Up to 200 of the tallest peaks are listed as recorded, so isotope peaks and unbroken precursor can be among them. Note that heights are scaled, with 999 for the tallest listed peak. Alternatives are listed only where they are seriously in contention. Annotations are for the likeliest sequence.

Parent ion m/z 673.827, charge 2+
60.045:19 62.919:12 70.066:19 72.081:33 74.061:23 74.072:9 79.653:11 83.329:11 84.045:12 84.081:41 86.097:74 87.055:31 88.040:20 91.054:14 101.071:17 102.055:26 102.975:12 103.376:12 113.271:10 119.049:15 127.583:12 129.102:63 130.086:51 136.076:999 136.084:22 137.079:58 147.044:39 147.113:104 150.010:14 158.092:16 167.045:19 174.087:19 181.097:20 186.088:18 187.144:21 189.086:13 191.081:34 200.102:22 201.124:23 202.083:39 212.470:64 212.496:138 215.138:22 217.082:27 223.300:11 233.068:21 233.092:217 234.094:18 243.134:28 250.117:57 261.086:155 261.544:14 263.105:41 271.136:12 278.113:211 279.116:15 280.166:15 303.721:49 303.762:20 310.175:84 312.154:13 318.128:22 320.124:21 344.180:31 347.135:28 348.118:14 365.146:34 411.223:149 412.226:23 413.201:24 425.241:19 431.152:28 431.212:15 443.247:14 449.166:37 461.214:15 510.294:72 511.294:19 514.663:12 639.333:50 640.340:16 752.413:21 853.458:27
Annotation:
147.113: y(1) +K
310.175: y(2) +Y
411.223: y(3) +T
510.294: y(4) +V
639.333: y(5) +E
752.413: y(6) +L
853.458: y(7) +T
278.113: b(2) +YN
365.146: b(3) +S
129.102: y(1)-H2O
130.086: y(1)-NH3
261.086: b(2)-NH3
347.135: b(3)-H2O
348.118: b(3)-NH3
250.117: a(2)
174.087: internal-NS-CO
187.144: internal-TL-CO
189.086: internal-SE-CO
201.124: internal-VT
202.083: internal-NS
215.138: internal-TL
217.082: internal-SE
243.134: internal-LE
318.128: internal-SET
344.180: internal-ETL
431.212: internal-SETL
443.247: internal-TLEV
60.045: immonium S
72.081: immonium V
74.061: immonium T
84.045: immonium E-H2O
84.081: immonium K-NH3
86.097: immonium L/I
87.055: immonium N
102.055: immonium E
136.076: immonium Y
137.079: immonium Y 13C
279.116: b(2) 13C
412.226: y(3) 13C
511.294: y(4) 13C
640.340: y(5) 13C
Suggested sequence: YNSETLEVTYK, 99%
Explained intensity: 70%
Bond coverage: 9 of 10
Measured neutral mass: 1345.639 Da

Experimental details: Sample species: Fructobacillus tropaeoli. The study examines how the lactic acid bacterium Fructobacillus tropaeoli CRL 2034 makes selenoproteins. Cells were grown with 0 or 5 ppm selenium, and their cell-free extracts were separated by size-exclusion chromatography with selenium detection by ICP-MS. The main selenium peak was then digested and analysed by shotgun proteomics. Sample conditions: strain: CRL 2034; material: cell-free extract; medium: MRSf; time: 24 h growth; extract: size-exclusion chromatography selenium peak fraction, trypsin digest. enzyme=trypsin. Mass spectrometer Q Exactive HF, fragmentation HCD.